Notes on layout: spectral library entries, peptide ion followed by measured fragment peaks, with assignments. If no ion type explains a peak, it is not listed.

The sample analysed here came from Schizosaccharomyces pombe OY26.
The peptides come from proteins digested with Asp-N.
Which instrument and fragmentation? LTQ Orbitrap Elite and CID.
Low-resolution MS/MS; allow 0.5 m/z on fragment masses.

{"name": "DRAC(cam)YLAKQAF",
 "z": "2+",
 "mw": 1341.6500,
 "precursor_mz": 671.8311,
 "ions": [[347.23, 19, "y3-H2O"], [493.39, 20, "y4"], [564.29, 15, "y5"], [589.52, 72, "b10 2+"], [614.51, 55, "y10 2+"], [779.33, 53, "b6"], [780.36, 23, "b6 iso1"], [850.44, 100, "b7"], [851.46, 38, "b7 iso1"], [978.49, 84, "b8"], [979.68, 49, "b8 iso1"]]}
Chance of being right: 99%

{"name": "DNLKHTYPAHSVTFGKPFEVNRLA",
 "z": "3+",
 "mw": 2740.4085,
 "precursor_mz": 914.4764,
 "ions": [[590.25, 12, "b5-H2O"], [783.00, 17, "y14 2+"], [797.51, 11, "b14-H2O 2+"], [800.36, 12, "y21 3+"], [806.23, 14, "b14 2+"], [834.73, 16, "b15 2+"], [851.32, 7, "y15 2+"], [854.37, 9, "b7-H2O"], [872.43, 9, "b7"], [876.41, 18, "y23 3+"], [935.56, 14, "y17 2+"], [945.42, 100, "y8"], [946.42, 38, "y8 iso1"], [1017.19, 30, "y18 2+"], [1068.03, 63, "y19 2+"], [1130.53, 22, "y10"], [1131.55, 10, "y10 iso1"], [1200.34, 9, "y21 2+"], [1277.66, 9, "y11"], [1378.71, 15, "y12"]]}
Chance of being right: 99%

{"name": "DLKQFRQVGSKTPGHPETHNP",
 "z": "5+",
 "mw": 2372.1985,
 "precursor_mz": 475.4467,
 "ions": [[329.28, 10, "a3"], [347.68, 25, "y6 2+"], [493.47, 22, "y9 2+"], [537.17, 73, "b9 2+"], [543.89, 14, "y10 2+"], [560.97, 100, "b15 3+"], [597.16, 17, "y5"], [644.78, 21, "b11 2+"], [715.72, 27, "b19 3+ or y19 3+"]]}
Chance of being right: 99%